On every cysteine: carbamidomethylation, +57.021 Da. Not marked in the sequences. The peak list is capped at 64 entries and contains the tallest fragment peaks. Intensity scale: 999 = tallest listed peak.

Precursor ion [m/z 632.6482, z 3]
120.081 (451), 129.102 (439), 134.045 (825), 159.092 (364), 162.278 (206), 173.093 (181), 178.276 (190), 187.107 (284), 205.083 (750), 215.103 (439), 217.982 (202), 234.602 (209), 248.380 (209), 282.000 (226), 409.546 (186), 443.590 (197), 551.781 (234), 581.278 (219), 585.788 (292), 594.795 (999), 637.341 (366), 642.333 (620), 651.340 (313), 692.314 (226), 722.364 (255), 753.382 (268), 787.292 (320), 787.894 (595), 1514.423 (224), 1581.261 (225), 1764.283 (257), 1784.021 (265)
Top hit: DVAWHLLHESLFGSVAD (90%)
Formula: C87H126N22O26
Precursor error: +0.7 ppm
Share of listed intensity explained: 59%
From protein: Probable histone-binding protein Caf1 (LOC113509042, A0A7E5X604)
Protein positions: 234-250
Taxon: Trichoplusia ni
Neutral mass: 1894.923 Da
Order not fixed by the main ion series: D1-V2, A3-L6, L7-S10, F12-G13, S14-V15
Labelled peaks:
120.081 451 immonium F
129.102 439 ?
134.045 825 y1
159.092 364 immonium W
162.278 206 ?
173.093 181 ?
178.276 190 ?
187.107 284 a2
205.083 750 y2
215.103 439 b2
217.982 202 ?
234.602 209 ?
248.380 209 ?
282.000 226 ?
409.546 186 ?
443.590 197 ?
551.781 234 ?
581.278 219 ?
585.788 292 b10-18(2+)
594.795 999 b10(2+)
637.341 366 ?
642.333 620 b11-18(2+)
651.340 313 b11(2+)
692.314 226 ?
722.364 255 b6
753.382 268 b13(2+)
787.292 320 ?
787.894 595 b14-18(2+)
1514.423 224 ?
1581.261 225 ?
1764.283 257 ?
1784.021 265 ?

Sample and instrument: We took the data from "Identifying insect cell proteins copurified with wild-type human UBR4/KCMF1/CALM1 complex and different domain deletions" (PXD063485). The sample analysed here came from Trichoplusia ni. Human UBR4/KCMF1/CALM1 E4 ubiquitin ligase complexes (wild type and deletions of the KCMF1 ZZ-DZB domain, the UBR4 BS2 domain or the UBR4 UBL domain) were purified from insect cells. LC-MS identified insect proteins that copurify with the complexes, looking for proteins lost on domain deletion. Digests with three proteases were used to map the native N-termini of the copurified proteins. Each run is a combined search result covering several complex variants. Sample conditions: strain: High Five cells; material: purified recombinant human UBR4/KCMF1/CALM1 complex with copurified insect proteins; extract: HisTrap affinity and size-exclusion purification. Proteolysis was carried out with Asp-N. Spectra were acquired by HCD fragmentation; the instrument was Orbitrap Exploris 480.